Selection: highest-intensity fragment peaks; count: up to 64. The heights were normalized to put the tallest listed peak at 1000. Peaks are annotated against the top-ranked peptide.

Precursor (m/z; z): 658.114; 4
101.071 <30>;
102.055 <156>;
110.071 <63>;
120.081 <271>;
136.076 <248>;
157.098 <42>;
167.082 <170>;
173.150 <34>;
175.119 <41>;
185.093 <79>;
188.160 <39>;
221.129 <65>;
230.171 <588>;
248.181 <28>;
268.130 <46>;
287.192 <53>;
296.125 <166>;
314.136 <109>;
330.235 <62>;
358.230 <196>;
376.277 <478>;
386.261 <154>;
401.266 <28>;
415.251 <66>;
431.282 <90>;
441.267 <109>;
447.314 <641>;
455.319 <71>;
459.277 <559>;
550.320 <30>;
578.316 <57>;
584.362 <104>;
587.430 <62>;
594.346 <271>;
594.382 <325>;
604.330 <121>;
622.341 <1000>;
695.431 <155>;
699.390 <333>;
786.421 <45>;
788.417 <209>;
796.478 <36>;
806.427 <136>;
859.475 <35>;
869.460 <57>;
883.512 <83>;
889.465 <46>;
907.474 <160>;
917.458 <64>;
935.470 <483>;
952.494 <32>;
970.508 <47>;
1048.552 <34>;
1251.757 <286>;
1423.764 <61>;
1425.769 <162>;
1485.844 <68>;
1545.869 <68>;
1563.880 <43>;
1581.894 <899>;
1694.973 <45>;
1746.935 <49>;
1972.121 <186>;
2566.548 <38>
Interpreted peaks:
376.277 y1
447.314 y2
594.382 y3
695.431 y4
796.478 y5
883.512 y6
1581.894 y10
1694.973 y11
287.192 b1
358.230 b2
459.277 b3
622.341 b4
806.427 b6
935.470 b7
1048.552 b8
1746.935 b12
1563.880 y10-H2O
441.267 b3-H2O
604.330 b4-H2O
788.417 b6-H2O
917.458 b7-H2O
1485.844 b10-NH3
330.235 a2
431.282 a3
594.346 a4
907.474 a7
157.098 int PS-CO
167.082 int PS-H2O
185.093 int PS
296.125 int PSE-H2O
314.136 int PSE
455.319 int PK(tmt)
584.362 int PK(tmt)E
699.390 int PK(tmt)ED
786.421 int PK(tmt)EDS
102.055 imm(E)
120.081 imm(F)
136.076 imm(Y)
230.171 intact tag
Hits:
1. (tmt)-GATYPSEIPK(tmt)EDSTTFAK(tmt) (prob. 99%)
Formula: C110[13C]12H192N23[15N]3O37
Calculated monoisotopic mass: 2628.4255 Da
Cleavages seen: 13 of 17
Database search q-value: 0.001
Observed mass: 2628.427 Da
Order not fixed by the main ion series: P5-S6, P9-D12

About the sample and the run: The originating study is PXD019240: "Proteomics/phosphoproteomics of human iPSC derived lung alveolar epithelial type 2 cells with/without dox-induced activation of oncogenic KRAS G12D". The sample originates from Homo sapiens. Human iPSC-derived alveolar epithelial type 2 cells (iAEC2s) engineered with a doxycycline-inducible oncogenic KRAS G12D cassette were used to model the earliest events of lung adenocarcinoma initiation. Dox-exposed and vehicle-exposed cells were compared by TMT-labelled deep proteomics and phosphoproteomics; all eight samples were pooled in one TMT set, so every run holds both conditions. Digestion was done with trypsin. The experiment used Q Exactive HF-X as its mass spectrometer. Where isotope peaks gave a fragment's charge, it was converted to its singly charged m/z.